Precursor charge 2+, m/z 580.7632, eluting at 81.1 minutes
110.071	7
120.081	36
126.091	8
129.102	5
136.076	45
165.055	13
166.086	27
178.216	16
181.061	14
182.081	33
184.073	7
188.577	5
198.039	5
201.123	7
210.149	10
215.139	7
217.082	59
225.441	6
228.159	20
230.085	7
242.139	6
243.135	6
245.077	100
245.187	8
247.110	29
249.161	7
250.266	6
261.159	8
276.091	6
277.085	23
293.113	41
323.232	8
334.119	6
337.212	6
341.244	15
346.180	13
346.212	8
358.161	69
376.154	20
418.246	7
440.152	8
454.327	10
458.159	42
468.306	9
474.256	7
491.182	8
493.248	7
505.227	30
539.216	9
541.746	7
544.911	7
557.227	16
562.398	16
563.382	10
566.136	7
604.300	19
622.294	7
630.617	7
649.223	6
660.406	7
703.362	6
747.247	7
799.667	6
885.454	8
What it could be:
1. DELFVVM[Oxidation]EY (0.99)
Mods: oxidation on M7 | Elemental formula: C53H77N9O18S | Calculated mass: 1159.5107 Da | Matched intensity: 64% | Protein: Serine/threonine-protein kinase PAK 2 (PAK2, Q13177) | Residues: 317-325 | Organism: Homo sapiens | Order taken from the database: D1-E2, M7-E8
Peak annotations: 245.08 b2, 358.16 b3, 217.08 a2, 136.08 imm Y, 458.16 y3, 293.11 y2-H2O, 120.08 imm F, 182.08 y1, 505.23 b4, 247.11 internal VM[Oxidation], 277.09 internal M[Oxidation]E, 376.15 internal VM[Oxidation]E, 604.30 b5, 557.23 y4, 346.18 internal VVM[Oxidation], 539.22 y4-H2O, 261.16 internal LF, 440.15 y3-H2O, 346.21 internal FVV, 493.25 internal FVVM[Oxidation], 215.14 internal EL-CO, 703.36 b6, 243.14 internal EL

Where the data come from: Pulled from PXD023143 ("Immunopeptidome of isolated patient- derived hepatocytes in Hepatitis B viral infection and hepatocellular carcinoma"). The analysed material came from Homo sapiens. Experimental condition: extract: HLA-I bound peptides (immunoprecipitation). Protease treatment was omitted before the peptides were measured. Instrument = Orbitrap Fusion Lumos; fragmentation = HCD.